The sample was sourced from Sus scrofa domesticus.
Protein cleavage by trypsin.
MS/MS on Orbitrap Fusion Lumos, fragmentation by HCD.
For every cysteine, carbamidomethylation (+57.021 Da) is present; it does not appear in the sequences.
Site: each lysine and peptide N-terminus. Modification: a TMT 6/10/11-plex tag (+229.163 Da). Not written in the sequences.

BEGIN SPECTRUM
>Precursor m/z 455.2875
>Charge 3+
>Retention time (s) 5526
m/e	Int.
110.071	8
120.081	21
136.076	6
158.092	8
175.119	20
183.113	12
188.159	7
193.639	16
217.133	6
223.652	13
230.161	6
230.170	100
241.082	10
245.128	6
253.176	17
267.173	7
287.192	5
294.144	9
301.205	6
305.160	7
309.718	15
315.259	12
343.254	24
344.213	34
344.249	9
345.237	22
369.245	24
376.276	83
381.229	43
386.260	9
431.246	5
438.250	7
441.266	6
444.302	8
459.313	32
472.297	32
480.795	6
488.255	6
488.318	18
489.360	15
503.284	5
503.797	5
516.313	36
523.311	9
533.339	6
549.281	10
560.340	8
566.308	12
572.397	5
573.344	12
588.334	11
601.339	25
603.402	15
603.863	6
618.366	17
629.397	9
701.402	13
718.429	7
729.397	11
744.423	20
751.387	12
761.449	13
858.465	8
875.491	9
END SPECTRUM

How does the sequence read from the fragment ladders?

The precursor at m/z 455.2875 with charge 3+ has a neutral mass of 1362.841 Da.

Starting from water plus a proton (19.018), the y series reads from the C-terminus:
y1 376.276: +357.258 = K(+229.16)
y2 489.360: +113.084 = L/I
y3 603.402: +114.042 = N
y4 718.429: +115.027 = D
MH+ - last y ion: 645.42 = an unresolved gap

For the b series, read from the N-terminus and start from a proton (1.007):
b2 533.339: +532.332 = a mass that would fit F + R, after taking off the terminal +229.16
b4 761.449: +228.110 = a mass that would fit D + L/I, or E + V, or M + P
b5 875.491: +114.042 = N
From the end of the b ladder to the whole peptide (MH+, less water): 470.35 = a mass that would fit K(+229.16) + L/I

Between the cleavages of b 533.339 and y 718.429, by the precursor mass: 113.09 = L/I

The steps fix [532.332 Da]LDNLK, where a mass stands for residues that they leave open. Leu and Ile weigh the same, so both are written L.

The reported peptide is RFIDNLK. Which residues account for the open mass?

Gap 532.332 -> (+229.16)-RF (532.332)
Total: 1362.839 Da calculated, 1362.841 Da from the precursor.

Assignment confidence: 99%
Marked peaks: 120.08 = Imm-F, 193.64 = b1^2, 230.17 = intact tag, 267.17 = b2^2, 376.28 = y1, 381.23 = b4^2, 438.25 = b5^2, 489.36 = y2, 516.31 = b2-NH3, 533.34 = b2, 603.40 = y3, 629.40 = b3-NH3, 701.40 = y4-NH3, 718.43 = y4, 744.42 = b4-NH3, 761.45 = b4, 858.47 = b5-NH3, 875.49 = b5